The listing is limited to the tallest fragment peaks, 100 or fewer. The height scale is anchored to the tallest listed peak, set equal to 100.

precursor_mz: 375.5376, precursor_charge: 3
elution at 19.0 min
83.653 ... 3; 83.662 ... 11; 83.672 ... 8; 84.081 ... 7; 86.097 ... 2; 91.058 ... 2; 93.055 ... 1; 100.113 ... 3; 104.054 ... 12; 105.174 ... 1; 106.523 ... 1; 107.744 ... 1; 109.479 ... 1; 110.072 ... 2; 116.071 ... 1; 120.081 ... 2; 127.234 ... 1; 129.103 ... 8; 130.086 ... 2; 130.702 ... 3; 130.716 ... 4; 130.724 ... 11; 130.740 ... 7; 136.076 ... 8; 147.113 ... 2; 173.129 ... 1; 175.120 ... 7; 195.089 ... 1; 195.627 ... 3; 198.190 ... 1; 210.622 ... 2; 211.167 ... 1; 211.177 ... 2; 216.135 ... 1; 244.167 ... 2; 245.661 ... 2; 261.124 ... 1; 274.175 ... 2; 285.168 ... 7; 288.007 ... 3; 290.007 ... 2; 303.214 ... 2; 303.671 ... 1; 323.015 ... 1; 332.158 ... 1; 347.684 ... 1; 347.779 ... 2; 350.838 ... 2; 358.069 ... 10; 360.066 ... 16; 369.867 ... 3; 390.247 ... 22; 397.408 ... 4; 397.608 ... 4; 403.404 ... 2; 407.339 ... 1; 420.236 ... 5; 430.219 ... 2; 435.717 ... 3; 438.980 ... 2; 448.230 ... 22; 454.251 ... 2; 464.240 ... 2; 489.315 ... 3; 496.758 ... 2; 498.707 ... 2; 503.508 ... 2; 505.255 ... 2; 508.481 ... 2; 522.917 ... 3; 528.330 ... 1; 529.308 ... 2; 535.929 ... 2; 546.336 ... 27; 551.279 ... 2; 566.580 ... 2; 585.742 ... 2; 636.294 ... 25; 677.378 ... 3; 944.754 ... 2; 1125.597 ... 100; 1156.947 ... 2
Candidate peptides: {"RQYMGVSKR": "99%"}
Monoisotopic mass: 1123.5920 Da | Matched intensity: 37% | Cleavages seen: 7 of 8 | Precursor neutral mass: 1123.591 Da | Order not shown by the fragments: R1-Q2
Ion assignments:
K-NH3 immonium: 84.081
M immonium: 104.054
Y immonium: 136.076
y1: 175.120
y3^2: 195.627
b2: 285.168
y2: 303.214
precursor-NH3^3: 369.867
y3: 390.247
a3: 420.236
b3-H2O: 430.219
b3: 448.230
y4: 489.315
y5-H2O: 528.330
y5-NH3: 529.308
y5: 546.336
b5: 636.294
y6: 677.378

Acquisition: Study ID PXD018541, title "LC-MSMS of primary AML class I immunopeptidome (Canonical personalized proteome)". The sample comes from Homo sapiens. Sample conditions: material: xenograft tumor from NSG mouse; clinical group: acute myeloid leukemia; extract: MHC class I peptides. Digestion enzyme: none used. Which instrument? Q Exactive HF.